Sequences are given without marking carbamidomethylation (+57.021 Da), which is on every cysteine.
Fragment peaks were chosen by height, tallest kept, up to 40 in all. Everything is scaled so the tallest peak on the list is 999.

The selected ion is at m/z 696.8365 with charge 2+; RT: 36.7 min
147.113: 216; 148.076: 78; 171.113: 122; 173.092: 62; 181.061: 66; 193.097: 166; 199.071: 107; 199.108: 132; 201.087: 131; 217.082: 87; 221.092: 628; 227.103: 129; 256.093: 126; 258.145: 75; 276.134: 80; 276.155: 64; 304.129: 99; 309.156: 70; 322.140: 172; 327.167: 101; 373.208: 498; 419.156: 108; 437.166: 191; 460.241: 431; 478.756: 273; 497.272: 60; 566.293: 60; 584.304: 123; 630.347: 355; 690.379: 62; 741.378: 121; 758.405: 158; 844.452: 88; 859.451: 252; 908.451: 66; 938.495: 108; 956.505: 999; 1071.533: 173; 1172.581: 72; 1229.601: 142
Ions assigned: 147.113 is y1 +K, 276.155 is y2 +E, 373.208 is y3 +P, 460.241 is y4 +S, 630.347 is y6 +GL, 758.405 is y7 +Q, 859.451 is y8 +T, 956.505 is y9 +P, 478.756 is y9^2+, 1071.533 is y10 +D, 1172.581 is y11 +T, 1229.601 is y12 +G, 221.092 is b2 +YG, 322.140 is b3 +T, 437.166 is b4 +D, 258.145 is y2-H2O, 741.378 is y7-NH3, 938.495 is y9-H2O, 304.129 is b3-H2O, 419.156 is b4-H2O, 193.097 is a2, 171.113 is int GL, 199.071 is int TD-H2O, 199.108 is int PT, 217.082 is int TD, 227.103 is int PE, 309.156 is int PTQ-H2O, 327.167 is int PTQ, 497.272 is int PTQGL, 584.304 is int PTQGLS
Top hit: YGTDPTQGLSPEK
Match confidence: 0.99
Molecular formula: C60H93N15O23 | Error: +1.1 ppm | Matched intensity: 88% | Backbone bonds with an ion: 11 of 12 | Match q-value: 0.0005 | Source protein: Sodium/potassium-transporting ATPase subunit alpha (A4LAB2) | Residues: 60-72

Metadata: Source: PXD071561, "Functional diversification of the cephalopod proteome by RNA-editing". The sample was taken from Doryteuthis pealeii. Peptides were generated by digestion with trypsin. Instrument: Orbitrap Exploris 480 (fragmentation by HCD).